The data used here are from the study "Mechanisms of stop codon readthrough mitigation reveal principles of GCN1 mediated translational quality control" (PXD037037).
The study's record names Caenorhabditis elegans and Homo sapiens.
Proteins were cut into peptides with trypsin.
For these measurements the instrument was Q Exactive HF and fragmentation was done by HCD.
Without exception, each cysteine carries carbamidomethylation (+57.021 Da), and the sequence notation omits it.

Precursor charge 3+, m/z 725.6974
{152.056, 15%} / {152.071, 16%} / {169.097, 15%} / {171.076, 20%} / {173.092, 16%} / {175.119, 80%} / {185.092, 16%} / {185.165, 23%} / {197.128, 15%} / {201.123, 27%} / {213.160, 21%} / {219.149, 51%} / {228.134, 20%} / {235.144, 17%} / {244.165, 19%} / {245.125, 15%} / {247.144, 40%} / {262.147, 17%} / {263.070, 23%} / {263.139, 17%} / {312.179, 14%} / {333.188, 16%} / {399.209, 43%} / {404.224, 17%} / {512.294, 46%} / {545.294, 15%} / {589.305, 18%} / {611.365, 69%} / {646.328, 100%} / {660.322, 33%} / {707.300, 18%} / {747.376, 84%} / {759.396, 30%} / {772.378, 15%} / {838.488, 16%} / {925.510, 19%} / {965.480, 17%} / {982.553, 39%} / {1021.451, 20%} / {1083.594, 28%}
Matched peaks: 175.119 -> y1 | 611.365 -> y5 | 512.294 -> y4 | 399.209 -> y3 | 982.553 -> y9 | 660.322 -> b6 | 759.396 -> b7 | 1083.594 -> y10 | 1021.451 -> b9 | 838.488 -> y7 | 545.294 -> b5 | 312.179 -> y2
Putative peptide: KTESVDVM(+15.99)DATGSNIVLSHR (firm)
Formula: C89H151N27O34S; Theoretical neutral mass: 2174.0637 Da; Error: +3.0 ppm; Explained intensity: 38%; Bond coverage: 12 of 19; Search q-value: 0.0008; Organism: Caenorhabditis elegans; Residues whose order the peaks leave open: K1-V5, M8-D9, G12-S13, N14-I15